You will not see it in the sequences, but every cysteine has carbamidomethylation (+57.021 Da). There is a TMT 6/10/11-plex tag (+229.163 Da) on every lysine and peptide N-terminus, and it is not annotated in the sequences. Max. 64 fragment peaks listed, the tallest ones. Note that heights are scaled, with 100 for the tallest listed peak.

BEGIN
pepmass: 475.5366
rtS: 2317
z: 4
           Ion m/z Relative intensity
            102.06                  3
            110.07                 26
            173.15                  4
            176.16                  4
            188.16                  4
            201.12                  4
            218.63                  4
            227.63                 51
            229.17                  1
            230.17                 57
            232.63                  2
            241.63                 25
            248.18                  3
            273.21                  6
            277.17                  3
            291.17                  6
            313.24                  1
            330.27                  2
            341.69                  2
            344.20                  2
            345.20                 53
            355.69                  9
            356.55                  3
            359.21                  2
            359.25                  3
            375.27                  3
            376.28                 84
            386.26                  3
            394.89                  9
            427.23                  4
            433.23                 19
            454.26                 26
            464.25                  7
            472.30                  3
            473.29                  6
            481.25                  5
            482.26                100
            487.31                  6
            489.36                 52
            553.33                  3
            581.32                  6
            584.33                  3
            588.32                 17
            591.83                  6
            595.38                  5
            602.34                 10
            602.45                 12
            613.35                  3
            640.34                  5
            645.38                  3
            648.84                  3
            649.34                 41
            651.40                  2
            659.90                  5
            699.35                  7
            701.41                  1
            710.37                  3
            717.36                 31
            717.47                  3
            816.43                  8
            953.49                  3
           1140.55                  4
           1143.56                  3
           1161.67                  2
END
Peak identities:
376.28: y1
489.36: y2
602.45: y3
717.47: y4
595.38: y6^2
659.90: y7^2
473.29: y8^3
345.20: b1
482.26: b2
241.63: b2^2
581.32: b3
291.17: b3^2
710.37: b4
355.69: b4^2
356.55: b5^3
591.83: b6^2
394.89: b6^3
649.34: b7^2
433.23: b7^3
359.25: y1-NH3
464.25: b2-H2O
232.63: b2-H2O^2
640.34: b7-H2O^2
454.26: a2
553.33: a3
487.31: int. EK
584.33: int. EKD-H2O
588.32: int. KDD
602.34: int. EKD
701.41: int. VEKD
717.36: int. EKDD
102.06: imm. E
110.07: imm. H
230.17: tag ion
Leading candidate: DHVEKDDIIK
Confidence in the match: very high
Theoretical neutral mass: 1898.1082 Da; Explained intensity: 81%; Bond coverage: 9 of 9; Protein: Kelch-like protein 41 (Klhl41, A2AUC9); Residues: 234-243; Neutral mass: 1898.117 Da; Residues whose order the peaks leave open: none

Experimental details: The sample was obtained from Mus musculus. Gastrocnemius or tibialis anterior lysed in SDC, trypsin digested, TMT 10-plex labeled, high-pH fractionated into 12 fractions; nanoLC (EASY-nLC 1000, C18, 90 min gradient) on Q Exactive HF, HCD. Sample conditions: material: skeletal muscle. Proteins were proteolysed with trypsin. Instrument = Q Exactive HF.